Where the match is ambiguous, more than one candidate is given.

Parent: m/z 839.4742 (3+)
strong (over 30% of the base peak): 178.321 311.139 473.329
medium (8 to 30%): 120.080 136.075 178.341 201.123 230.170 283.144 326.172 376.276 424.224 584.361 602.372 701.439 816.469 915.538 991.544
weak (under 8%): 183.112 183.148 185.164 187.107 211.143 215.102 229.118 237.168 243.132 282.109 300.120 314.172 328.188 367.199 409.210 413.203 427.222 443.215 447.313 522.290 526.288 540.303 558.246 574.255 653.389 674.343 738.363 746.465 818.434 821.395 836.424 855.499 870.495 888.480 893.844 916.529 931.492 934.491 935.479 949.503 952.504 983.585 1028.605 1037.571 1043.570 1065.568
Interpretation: YFILPDSLPLDTLLVDVEPK(tmt)
ID confidence: near certain, 99%
PTMs: a TMT 6/10/11-plex tag on K20
Calculated monoisotopic mass: 2515.4028 Da
Precursor mass error: -0.8 ppm
Explained intensity: 72%
Cleavages seen: 10 of 19
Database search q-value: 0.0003
Protein: Small nuclear ribonucleoprotein Sm D1 (SNRPD1, P62314)
Protein positions: 67-86
What each peak is: 120.080 = F immonium | 136.075 = Y immonium | 183.112 = int. SL-H2O | 183.148 = int. LP-CO | 187.107 = int. VD-CO | 201.123 = int. SL | 211.143 = int. LP | 215.102 = int. VD | 229.118 = int. LD | 230.170 = intact tag | 237.168 = y2++ | 282.109 = int. PDS-H2O | 283.144 = a2+ | 300.120 = int. PDS | 311.139 = b2+ | 314.172 = int. VDV | 326.172 = int. LPD | 328.188 = int. LVD | 376.276 = y1+ | 413.203 = int. LPDS | 424.224 = b3+ | 427.222 = int. PLDT | 443.215 = int. VDVE | 473.329 = y2+ | 540.303 = int. PLDTL | 584.361 = y3-H2O+ | 602.372 = y3+ | 653.389 = int. PLDTLL | 701.439 = y4+ | 816.469 = y5+ | 836.424 = b7+ | 915.538 = y6+ | 931.492 = b8-H2O+ | 949.503 = b8+

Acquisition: Sample from Homo sapiens. The sample: material: cultured cells. Proteolysis: trypsin. Fragmentation: HCD; instrument: Orbitrap Fusion Lumos.